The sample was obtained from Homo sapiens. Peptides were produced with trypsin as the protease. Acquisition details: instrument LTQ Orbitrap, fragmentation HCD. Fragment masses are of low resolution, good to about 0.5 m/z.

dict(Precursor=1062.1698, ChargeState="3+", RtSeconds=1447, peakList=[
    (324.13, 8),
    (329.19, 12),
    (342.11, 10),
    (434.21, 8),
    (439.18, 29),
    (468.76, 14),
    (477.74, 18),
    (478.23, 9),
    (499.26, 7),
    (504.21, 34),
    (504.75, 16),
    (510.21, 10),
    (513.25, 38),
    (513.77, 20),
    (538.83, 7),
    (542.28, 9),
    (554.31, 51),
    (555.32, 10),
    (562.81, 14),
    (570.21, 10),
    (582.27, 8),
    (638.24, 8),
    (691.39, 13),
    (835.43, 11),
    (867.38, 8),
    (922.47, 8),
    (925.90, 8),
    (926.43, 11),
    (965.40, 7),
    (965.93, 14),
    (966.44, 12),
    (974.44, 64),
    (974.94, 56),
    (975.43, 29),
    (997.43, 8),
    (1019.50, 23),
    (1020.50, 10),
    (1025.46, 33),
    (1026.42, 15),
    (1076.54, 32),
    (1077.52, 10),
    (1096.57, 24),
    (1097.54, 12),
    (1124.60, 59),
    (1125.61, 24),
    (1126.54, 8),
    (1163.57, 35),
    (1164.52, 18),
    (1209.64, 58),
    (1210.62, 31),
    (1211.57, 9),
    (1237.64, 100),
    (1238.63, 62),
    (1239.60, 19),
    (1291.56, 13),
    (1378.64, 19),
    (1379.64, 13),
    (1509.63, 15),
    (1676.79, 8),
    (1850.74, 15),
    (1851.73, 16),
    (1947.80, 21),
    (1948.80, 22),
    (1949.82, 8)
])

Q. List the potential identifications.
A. AHREMLESAVLPPEDMSQSGPSGSHPQGPR (99%)

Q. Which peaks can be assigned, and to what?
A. 329.19 (y3), 434.21 (b7 2+), 439.18 (y4-H2O), 477.74 (b8 2+), 504.21 (y15 3+), 510.21 (y10 2+), 513.25 (b9 2+), 538.83 (y11 2+), 542.28 (y16 3+), 554.31 (y5), 555.32 (y5 isotope), 562.81 (b10 2+), 582.27 (y12 2+), 691.39 (y6), 835.43 (y8), 867.38 (b7), 922.47 (y9), 925.90 (y18 2+), 965.40 (y19-H2O 2+), 974.44 (y19 2+), 1019.50 (y10), 1020.50 (y10 isotope), 1025.46 (b9), 1026.42 (b9 isotope), 1076.54 (y11), 1077.52 (y11 isotope), 1096.57 (a10), 1124.60 (b10), 1125.61 (b10 isotope), 1163.57 (y12), 1164.52 (y12 isotope), 1209.64 (a11), 1237.64 (b11), 1238.63 (b11 isotope), 1291.56 (y13), 1378.64 (y14), 1379.64 (y14 isotope), 1509.63 (y15), 1850.74 (y18), 1851.73 (y18 isotope), 1947.80 (y19), 1948.80 (y19 isotope)

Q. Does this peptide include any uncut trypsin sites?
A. 1 found, after R3.

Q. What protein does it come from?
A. Ribosomal RNA processing protein 1 homolog B (RRP1B, Q14684), residues 482 to 511.

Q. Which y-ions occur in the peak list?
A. y3, y5, y6, y8, y9, y10, y11, y12, y13, y14, y15, y16, y18 and y19.